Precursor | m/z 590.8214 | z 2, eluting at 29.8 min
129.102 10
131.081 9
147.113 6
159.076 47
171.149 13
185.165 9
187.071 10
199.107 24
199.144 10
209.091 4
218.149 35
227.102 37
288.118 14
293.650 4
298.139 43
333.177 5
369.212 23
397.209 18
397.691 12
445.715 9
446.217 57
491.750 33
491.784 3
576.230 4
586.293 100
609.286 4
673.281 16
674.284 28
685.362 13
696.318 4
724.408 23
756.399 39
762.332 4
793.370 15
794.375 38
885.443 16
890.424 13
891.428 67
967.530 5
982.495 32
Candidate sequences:
1. VVPEAVPQEGR	very strong
Modified residues: none
Formula: C51H85N15O17
Mass error: +2.9 ppm
Bonds covered: 5 of 10
Source protein: 2-isopropylmalate synthase (leuA, A0A2K8U527)
Position in protein: 547-557
Taxon: Candidatus Thiodictyon
Precursor neutral mass: 1179.628 Da
Order taken from the database: P7-R11
Fragment matches:
171.149,a2
199.144,b2
293.650,y5²⁺
298.139,int PEA
397.209,int VPEA
491.750,y9²⁺
586.293,y5
685.362,y6
756.399,y7
885.443,y8
982.495,y9
Probable second peptide in the scan: TGEPPSFEDAK (2+), giving y1 147.113, b2 159.076, y2 218.149, b3 288.118, y3 333.177, y5 609.286, y6 696.318, y7 793.370, y8 890.424

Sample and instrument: Material from Candidatus Thiodictyon syntrophicum str. Cad16 was analysed. The digesting enzyme was trypsin. The instrument in this experiment was Q Exactive; ions were fragmented by HCD.